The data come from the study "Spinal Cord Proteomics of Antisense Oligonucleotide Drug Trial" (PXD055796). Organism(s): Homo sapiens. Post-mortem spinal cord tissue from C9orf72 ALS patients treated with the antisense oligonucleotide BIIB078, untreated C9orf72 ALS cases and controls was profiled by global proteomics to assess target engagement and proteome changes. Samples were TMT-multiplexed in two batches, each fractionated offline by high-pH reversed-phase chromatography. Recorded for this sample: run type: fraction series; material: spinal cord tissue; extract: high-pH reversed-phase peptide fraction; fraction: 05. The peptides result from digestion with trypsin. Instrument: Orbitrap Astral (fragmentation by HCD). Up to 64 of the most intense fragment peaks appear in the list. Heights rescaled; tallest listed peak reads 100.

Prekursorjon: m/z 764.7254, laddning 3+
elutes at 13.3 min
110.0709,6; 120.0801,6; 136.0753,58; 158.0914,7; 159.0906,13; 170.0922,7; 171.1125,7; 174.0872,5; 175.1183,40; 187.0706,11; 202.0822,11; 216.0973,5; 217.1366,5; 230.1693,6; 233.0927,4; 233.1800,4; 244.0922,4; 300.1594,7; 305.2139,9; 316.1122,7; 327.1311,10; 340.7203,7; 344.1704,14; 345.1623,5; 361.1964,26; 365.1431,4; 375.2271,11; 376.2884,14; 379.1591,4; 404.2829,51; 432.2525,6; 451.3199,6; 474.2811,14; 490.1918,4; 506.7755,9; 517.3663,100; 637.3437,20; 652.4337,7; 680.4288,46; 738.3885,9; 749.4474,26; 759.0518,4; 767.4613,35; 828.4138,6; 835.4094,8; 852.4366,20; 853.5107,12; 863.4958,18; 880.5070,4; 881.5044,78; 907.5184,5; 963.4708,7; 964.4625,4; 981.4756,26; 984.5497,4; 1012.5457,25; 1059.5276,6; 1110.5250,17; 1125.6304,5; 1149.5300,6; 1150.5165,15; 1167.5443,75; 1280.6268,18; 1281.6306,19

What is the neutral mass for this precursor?
Multiplying (m/z − 1.00728) by 3 gives a neutral mass of 2291.154 Da.

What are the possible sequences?
[+304.2071]-VLYSNMLGEENTYLWR (confidence 99%)

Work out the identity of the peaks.
- Y immonium, 136.08
- y1-NH3, 158.09
- W immonium, 159.09
- int. LG, 171.11
- int. SN-CO, 174.09
- y1, 175.12
- int. GE, 187.07
- int. SN, 202.08
- int. NT, 216.10
- int. EN, 244.09
- cleaved tag, 305.21
- int. GEE, 316.11
- y2-NH3, 344.17
- y2, 361.20
- int. YSN, 365.14
- a1, 376.29
- int. NTY, 379.16
- b1, 404.28
- y3, 474.28
- b2, 517.37
- y4, 637.34
- a3, 652.43
- b3, 680.43
- y5, 738.39
- b4-H2O, 749.45
- precursor-NH3^3, 759.05
- b4, 767.46
- y6-NH3, 835.41
- y6, 852.44
- a5, 853.51
- b5-H2O, 863.50
- b5, 881.50
- y7-H2O, 963.47
- y7, 981.48
- a6, 984.55
- b6, 1012.55
- y8, 1110.53
- b7, 1125.63
- y9-H2O, 1149.53
- y9-NH3, 1150.52
- y9, 1167.54
- y10, 1280.63
- y10 isotope, 1281.63

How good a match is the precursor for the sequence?
Expected m/z 764.7266; deviation -1.6 ppm.

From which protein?
Solute carrier family 25 member 3 (SLC25A3, Q00325), residues 146 to 161.